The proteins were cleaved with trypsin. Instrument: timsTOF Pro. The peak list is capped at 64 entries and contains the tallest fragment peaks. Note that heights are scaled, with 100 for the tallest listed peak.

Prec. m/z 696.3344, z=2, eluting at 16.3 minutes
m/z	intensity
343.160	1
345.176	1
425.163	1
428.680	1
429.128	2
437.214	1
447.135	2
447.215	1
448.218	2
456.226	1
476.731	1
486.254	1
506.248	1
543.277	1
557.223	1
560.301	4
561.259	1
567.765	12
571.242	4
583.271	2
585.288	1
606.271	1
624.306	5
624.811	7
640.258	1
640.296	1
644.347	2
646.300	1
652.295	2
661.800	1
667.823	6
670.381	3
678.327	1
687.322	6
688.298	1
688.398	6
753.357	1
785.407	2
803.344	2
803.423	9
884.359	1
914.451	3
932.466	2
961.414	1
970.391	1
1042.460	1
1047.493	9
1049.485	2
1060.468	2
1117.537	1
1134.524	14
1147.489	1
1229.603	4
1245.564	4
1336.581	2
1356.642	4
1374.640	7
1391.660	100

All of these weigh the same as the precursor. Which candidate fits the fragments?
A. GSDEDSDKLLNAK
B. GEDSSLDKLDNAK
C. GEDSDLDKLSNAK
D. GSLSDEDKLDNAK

Which one? D, GSLSDEDKLDNAK. Per candidate, the matched b and y ions number 4 for A, 7 for B, 3 for C and 13 for D.

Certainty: 0.99
Assignments: 343.160 -> internal LDN; 345.176 -> b4; 447.135 -> internal SDED; 447.215 -> y4; 486.254 -> internal EDKL; 543.277 -> y5-NH3; 560.301 -> y5; 567.765 -> y10^2; 624.306 -> y11^2; 624.811 -> y11^2 13C; 667.823 -> y12^2; 670.381 -> y6-H2O; 687.322 -> precursor-H2O^2; 688.398 -> y6; 785.407 -> y7-H2O; 803.423 -> y7; 914.451 -> y8-H2O; 932.466 -> y8; 1042.460 -> b10-H2O; 1047.493 -> y9; 1060.468 -> b10; 1134.524 -> y10; 1229.603 -> y11-H2O; 1245.564 -> b12; 1391.660 -> precursor